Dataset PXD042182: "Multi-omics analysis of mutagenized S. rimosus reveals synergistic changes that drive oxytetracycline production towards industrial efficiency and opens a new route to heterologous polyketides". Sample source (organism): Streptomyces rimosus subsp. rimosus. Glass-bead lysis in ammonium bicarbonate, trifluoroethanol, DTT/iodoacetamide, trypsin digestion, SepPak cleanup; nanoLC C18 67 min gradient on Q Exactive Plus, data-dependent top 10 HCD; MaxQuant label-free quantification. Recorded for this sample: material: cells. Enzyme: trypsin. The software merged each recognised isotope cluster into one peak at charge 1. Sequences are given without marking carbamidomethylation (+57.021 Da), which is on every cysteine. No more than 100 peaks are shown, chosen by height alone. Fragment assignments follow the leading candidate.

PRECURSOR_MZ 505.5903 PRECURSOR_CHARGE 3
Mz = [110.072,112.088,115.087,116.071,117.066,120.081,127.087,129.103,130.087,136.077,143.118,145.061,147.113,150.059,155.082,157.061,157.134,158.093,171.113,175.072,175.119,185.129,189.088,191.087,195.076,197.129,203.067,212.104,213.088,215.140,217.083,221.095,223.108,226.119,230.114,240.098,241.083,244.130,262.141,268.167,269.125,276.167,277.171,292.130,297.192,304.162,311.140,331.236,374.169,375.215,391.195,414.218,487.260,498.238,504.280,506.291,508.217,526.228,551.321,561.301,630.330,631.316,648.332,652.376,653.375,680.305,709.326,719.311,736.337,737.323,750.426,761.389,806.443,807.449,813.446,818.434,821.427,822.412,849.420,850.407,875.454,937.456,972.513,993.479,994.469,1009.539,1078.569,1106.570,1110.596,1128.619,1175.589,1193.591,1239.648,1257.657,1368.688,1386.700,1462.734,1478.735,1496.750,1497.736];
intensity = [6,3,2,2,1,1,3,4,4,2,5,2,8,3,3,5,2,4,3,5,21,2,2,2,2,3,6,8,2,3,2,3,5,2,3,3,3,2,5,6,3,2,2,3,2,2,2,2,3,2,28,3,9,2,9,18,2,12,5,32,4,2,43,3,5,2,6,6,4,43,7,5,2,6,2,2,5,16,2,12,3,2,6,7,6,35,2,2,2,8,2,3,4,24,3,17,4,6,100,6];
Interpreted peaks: 112.088 Imm-R-NH3, 117.066 int(SG-CO), 127.087 int(PG-CO), 143.118 int(GL-CO), 145.061 int(SG), 155.082 int(PG), 158.093 y1-NH3, 171.113 int(GL), 175.119 y1, 189.088 int(SE-CO), 212.104 int(PGG), 217.083 int(SE), 230.114 a2, 240.098 b2-H2O, 241.083 b2-NH3, 244.130 y4-NH3++, 304.162 y2, 374.169 y3-NH3, 391.195 y3, 526.228 b4-NH3, 561.301 y5, 648.332 y6, 680.305 b6-NH3, 736.337 b7-H2O, 737.323 b7-NH3, 818.434 y8, 849.420 b8-H2O, 850.407 b8-NH3, 875.454 y9, 972.513 y10, 993.479 b10-H2O, 994.469 b10-NH3, 1106.570 b11-H2O, 1110.596 y11-H2O, 1128.619 y11, 1193.591 b12-H2O, 1239.648 y12-H2O, 1257.657 y12, 1368.688 y13-H2O, 1386.700 y13
Sequence: QEERPGGLSGLSER (prob. 99%)
Modified residues: none; Error: +0.4 ppm; Share of listed intensity explained: 47%; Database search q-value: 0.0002; Species: Streptomyces rimosus; Residues whose order the peaks leave open: G7-L8, G10-L11